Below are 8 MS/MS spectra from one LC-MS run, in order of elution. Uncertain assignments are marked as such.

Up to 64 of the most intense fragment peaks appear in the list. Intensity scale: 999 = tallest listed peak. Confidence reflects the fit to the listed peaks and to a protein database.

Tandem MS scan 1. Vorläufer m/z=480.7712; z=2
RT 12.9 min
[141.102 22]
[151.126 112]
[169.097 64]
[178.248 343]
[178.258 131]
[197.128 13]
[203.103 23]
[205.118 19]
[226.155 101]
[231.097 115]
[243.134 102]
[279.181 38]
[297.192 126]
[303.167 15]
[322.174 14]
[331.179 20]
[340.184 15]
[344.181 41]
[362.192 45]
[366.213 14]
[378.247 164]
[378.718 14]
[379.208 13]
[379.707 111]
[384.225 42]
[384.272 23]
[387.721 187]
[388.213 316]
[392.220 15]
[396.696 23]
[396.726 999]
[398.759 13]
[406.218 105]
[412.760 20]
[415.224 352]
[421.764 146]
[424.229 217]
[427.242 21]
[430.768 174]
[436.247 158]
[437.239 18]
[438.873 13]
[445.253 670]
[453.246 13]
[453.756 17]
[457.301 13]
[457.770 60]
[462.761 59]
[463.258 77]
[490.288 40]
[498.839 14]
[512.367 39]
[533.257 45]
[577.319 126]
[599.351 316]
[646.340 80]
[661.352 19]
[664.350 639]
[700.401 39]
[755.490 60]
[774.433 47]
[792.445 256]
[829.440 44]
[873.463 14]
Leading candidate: APKSSKTEL (confidence 99%)
PTMs: none
Mass error: -1.0 ppm
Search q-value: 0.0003
Protein's organism: Homo sapiens
Peak identities: 396.73 is y7++, 445.25 is y8++, 664.35 is y6, 415.22 is b8++, 388.21 is y7-NH3++, 599.35 is b6, 792.45 is y7, 387.72 is y7-H2O++, 436.25 is y8-H2O++, 577.32 is y5, 297.19 is b3, 231.10 is int(TE), 406.22 is b8-H2O++, 243.13 is y2-H2O, 226.16 is int(PK), 646.34 is y6-H2O, 169.10 is b2, 774.43 is y7-H2O, 362.19 is y3, 829.44 is b8, 384.23 is b4, 344.18 is y3-H2O, 490.29 is y4, 700.40 is b7, 279.18 is b3-H2O, 203.10 is int(TE-CO), 141.10 is a2, 303.17 is int(KSS), 366.21 is b4-H2O, 453.25 is b5-H2O

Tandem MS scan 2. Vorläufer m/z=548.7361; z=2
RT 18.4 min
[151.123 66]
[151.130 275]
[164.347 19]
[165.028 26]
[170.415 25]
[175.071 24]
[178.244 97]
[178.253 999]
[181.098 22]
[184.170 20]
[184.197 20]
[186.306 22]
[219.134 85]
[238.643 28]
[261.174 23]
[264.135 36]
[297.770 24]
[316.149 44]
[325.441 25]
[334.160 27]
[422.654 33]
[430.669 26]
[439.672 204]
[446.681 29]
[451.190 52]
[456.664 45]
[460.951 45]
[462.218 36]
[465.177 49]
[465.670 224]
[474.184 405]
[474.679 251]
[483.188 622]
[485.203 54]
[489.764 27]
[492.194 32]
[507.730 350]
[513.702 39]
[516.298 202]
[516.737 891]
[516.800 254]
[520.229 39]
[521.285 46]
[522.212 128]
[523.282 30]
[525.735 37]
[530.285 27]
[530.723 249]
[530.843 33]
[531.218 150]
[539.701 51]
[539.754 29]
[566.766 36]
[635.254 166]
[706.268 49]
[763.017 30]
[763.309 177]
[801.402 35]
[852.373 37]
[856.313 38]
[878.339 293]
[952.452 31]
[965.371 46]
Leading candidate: SVSSTDGEDSL (confidence 90%)
PTMs: none
Mass error: +0.8 ppm
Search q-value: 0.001
Protein's organism: Homo sapiens
Peak identities: 878.34 is b9, 763.31 is b8, 635.25 is y6, 219.13 is y2, 965.37 is b10, 316.15 is y3-H2O, 520.23 is y5, 462.22 is b5, 334.16 is y3

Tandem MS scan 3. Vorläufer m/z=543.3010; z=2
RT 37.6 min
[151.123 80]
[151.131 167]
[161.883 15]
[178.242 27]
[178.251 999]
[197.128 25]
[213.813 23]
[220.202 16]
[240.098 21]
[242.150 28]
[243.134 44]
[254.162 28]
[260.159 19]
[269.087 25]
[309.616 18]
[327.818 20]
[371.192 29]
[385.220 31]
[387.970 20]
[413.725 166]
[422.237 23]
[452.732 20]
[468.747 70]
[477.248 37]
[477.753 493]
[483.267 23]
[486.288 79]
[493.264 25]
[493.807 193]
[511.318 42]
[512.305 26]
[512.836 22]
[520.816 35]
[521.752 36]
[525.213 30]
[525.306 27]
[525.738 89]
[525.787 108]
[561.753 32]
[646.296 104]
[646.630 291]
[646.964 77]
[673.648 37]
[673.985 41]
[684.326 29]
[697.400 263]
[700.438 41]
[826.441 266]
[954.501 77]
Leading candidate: RPQTTLEQL (confidence 98%)
PTMs: none
Mass error: -0.2 ppm
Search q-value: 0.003
Protein's organism: Homo sapiens
Peak identities: 477.75 is b8++, 826.44 is b7, 697.40 is b6, 413.73 is b7++, 954.50 is b8, 468.75 is b8-H2O++, 243.13 is y2-NH3, 371.19 is y3-H2O, 242.15 is y2-H2O, 254.16 is b2, 483.27 is b4, 260.16 is y2

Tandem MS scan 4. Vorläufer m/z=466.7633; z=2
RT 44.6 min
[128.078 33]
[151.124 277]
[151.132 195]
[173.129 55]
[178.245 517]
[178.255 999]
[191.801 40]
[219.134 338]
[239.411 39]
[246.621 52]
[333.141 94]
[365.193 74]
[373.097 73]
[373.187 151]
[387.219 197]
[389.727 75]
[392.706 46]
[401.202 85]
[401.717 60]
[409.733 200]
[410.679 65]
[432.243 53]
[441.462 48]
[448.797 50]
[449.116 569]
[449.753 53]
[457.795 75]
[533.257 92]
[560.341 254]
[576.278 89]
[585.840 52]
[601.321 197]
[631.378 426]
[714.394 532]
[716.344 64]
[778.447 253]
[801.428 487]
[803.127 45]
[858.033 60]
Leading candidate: GPFAKNVSL (confidence 99%)
PTMs: none
Mass error: -0.7 ppm
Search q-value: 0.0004
Protein's organism: Homo sapiens
Peak identities: 714.39 is b7, 801.43 is b8, 631.38 is y6, 219.13 is y2, 560.34 is y5, 778.45 is y7, 373.19 is b4, 389.73 is y7++, 432.24 is y4, 392.71 is b8-NH3++
Likely interfering peptide: SLAESLDQA (2+, m/z 467.23): 333.14 is y3, 401.20 is b4, 533.26 is y5, 601.32 is b6, 716.34 is b7

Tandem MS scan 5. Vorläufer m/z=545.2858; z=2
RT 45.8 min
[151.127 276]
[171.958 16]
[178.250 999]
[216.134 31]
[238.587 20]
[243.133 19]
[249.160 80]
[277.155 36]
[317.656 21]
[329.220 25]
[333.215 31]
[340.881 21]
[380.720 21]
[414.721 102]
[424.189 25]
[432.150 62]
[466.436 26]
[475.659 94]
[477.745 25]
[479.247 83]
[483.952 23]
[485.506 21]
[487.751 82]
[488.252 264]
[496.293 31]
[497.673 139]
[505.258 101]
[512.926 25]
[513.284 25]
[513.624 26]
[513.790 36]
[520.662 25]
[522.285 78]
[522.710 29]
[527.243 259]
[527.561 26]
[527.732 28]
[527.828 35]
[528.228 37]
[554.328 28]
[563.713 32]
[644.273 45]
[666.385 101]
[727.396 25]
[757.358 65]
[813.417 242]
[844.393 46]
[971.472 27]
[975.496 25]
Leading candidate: YIM(ox)GYISKV (confidence 99%)
PTMs: oxidation on M3
Mass error: -0.5 ppm
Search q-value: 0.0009
Protein's organism: Homo sapiens
Peak identities: 813.42 is y7, 666.39 is y6, 249.16 is a2, 757.36 is b6, 844.39 is b7, 644.27 is b5, 277.16 is b2, 333.22 is y3, 477.75 is b8-H2O++, 424.19 is b3, 513.28 is precursor-CH4SO++

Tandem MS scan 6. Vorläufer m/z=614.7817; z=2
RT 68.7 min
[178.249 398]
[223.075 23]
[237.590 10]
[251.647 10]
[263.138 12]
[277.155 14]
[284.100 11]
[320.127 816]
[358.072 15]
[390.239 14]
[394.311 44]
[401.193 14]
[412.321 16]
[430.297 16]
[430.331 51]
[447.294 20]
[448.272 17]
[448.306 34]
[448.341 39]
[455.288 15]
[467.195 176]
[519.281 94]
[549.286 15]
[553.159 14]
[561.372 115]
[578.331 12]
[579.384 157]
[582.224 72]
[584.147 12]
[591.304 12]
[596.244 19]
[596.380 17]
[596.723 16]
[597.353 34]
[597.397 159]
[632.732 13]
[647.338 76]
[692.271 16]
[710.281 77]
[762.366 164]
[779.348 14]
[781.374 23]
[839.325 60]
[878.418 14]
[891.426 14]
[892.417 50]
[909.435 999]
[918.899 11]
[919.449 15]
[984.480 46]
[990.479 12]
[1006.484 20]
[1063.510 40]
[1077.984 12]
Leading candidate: YLLEQDFPGM(ox) (confidence 99%)
PTMs: oxidation on M10
Mass error: +0.5 ppm
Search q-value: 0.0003
Peak identities: 909.44 is b7, 320.13 is y3, 467.20 is y4, 762.37 is b6, 519.28 is b4, 710.28 is y6, 647.34 is b5, 582.22 is y5, 839.33 is y7, 1063.51 is b9, 223.08 is y2, 1006.48 is b8, 692.27 is y6-H2O, 277.16 is b2, 390.24 is b3, 891.43 is b7-H2O

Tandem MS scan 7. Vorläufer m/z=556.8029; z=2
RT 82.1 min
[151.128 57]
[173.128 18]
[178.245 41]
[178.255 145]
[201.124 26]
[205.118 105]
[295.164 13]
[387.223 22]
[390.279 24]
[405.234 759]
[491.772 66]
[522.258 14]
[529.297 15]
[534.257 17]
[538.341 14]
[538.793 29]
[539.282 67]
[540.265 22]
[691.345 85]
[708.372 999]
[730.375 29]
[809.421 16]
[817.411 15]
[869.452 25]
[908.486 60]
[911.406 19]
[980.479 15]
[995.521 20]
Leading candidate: YIFNGLTVSV (confidence 90%)
PTMs: none
Mass error: -0.1 ppm
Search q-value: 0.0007
Protein's organism: Homo sapiens
Peak identities: 708.37 is b6, 405.23 is y4, 205.12 is y2, 691.35 is b6-NH3, 908.49 is b8, 201.12 is int(TV), 387.22 is y4-H2O, 995.52 is b9, 173.13 is int(TV-CO), 809.42 is b7

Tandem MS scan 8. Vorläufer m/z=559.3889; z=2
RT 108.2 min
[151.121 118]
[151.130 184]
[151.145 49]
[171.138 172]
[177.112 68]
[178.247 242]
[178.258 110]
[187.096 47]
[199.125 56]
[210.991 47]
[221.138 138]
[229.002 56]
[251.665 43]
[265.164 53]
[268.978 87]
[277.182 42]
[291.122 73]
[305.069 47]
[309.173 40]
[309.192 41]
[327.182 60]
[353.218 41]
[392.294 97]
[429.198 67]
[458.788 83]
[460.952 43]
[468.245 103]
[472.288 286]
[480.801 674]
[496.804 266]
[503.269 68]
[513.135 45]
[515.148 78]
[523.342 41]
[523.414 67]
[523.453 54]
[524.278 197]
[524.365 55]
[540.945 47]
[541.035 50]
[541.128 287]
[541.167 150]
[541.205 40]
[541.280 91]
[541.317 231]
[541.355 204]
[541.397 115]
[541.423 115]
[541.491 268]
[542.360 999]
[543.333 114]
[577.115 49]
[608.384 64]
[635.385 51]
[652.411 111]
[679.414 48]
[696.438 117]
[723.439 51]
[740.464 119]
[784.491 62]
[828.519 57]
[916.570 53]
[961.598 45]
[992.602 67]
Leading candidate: GPLPVLLLLLA-(amid) (confidence 60%)
Peak identities: 541.40 is y5

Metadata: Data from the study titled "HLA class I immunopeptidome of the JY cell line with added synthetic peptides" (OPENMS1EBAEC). The sample comes from Homo sapiens. HLA class I peptides from JY cells, spiked with synthetic peptides; DDA LC-MS/MS with precursor range 400-650 m/z. No protease step here; the peptides were measured undigested. Precursor fragmentation: CID.